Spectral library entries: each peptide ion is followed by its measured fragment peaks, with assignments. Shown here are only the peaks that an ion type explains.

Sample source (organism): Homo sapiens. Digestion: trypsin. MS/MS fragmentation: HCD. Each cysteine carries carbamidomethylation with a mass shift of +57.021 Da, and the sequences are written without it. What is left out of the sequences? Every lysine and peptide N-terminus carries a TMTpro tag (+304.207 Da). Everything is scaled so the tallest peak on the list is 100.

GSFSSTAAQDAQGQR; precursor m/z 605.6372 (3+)
115.087 10 int AA-CO
120.081 66 F immonium
143.081 11 int AA
175.119 33 y1
200.103 14 int AQ
315.129 16 int AQD
342.188 33 y3-H2O
360.199 31 y3
392.688 10 y7-H2O++
431.259 12 b2-H2O
449.269 62 b2
471.230 11 y4-NH3
488.257 22 y4
559.293 83 y5
568.342 18 a3
596.337 100 b3
655.374 9 a4
665.358 23 b4-H2O
674.320 77 y6
683.368 56 b4
752.390 50 b5-H2O
770.400 25 b5
785.352 28 y7-NH3
802.378 65 y7
853.437 35 b6-H2O
856.389 13 y8-NH3
871.448 16 b6
873.415 79 y8
942.485 14 b7
944.452 33 y9
Conf.: near certain, 99%

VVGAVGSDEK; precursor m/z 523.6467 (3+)
145.061 6 int GS
157.097 6 int VG
185.056 6 int SD-H2O
203.066 7 int SD
305.213 13 tag ion
376.290 11 a1
404.284 22 b1
411.220 5 y5-H2O++
451.322 51 y1
503.353 11 b2
560.375 55 b3
562.356 11 y2-H2O
580.364 24 y2
603.415 17 a4
631.412 100 b4
695.391 13 y3
730.480 11 b5
782.426 8 y4
787.503 8 b6
821.436 7 y5-H2O
839.447 15 y5
Conf.: very likely, 90%

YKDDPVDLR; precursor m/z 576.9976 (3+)
158.092 5 y1-NH3
175.119 22 y1
271.176 6 y2-NH3
288.203 100 y2
305.215 3 tag ion
312.155 4 int DPV
468.279 3 b1
508.307 4 b3++
565.821 21 b4++
582.323 2 y5-NH3
599.350 61 y5
714.376 7 y6
721.395 9 b7++
Conf.: near certain, 99%

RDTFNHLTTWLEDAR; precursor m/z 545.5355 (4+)
110.071 100 H immonium
120.081 32 F immonium
158.092 10 y1-NH3
159.091 56 W immonium
175.119 24 y1
229.130 6 y2-NH3
246.156 83 y2
288.135 6 int TW
305.216 7 tag ion
359.193 13 b6+++
361.183 11 y3
430.568 7 b8+++
469.754 88 b5++
490.224 23 y4
529.770 17 b6-NH3++
538.284 82 b6++
594.826 11 b7++
603.307 40 y5
636.348 11 b8-H2O++
645.349 7 b8++
686.869 8 b9-H2O++
789.387 25 y6
890.436 18 y7
938.500 21 b5
991.480 22 y8
Conf.: near certain, 99%

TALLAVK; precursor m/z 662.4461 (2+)
305.215 58 tag ion
378.270 7 a1
406.262 54 b1
451.320 91 y1
477.299 63 b2
550.389 46 y2
562.390 21 a3
590.383 99 b3
621.426 48 y3
675.473 14 a4
703.466 91 b4
734.507 41 y4
774.504 100 b5
847.595 24 y5
873.573 48 b6
918.632 13 y6
Conf.: near certain, 99%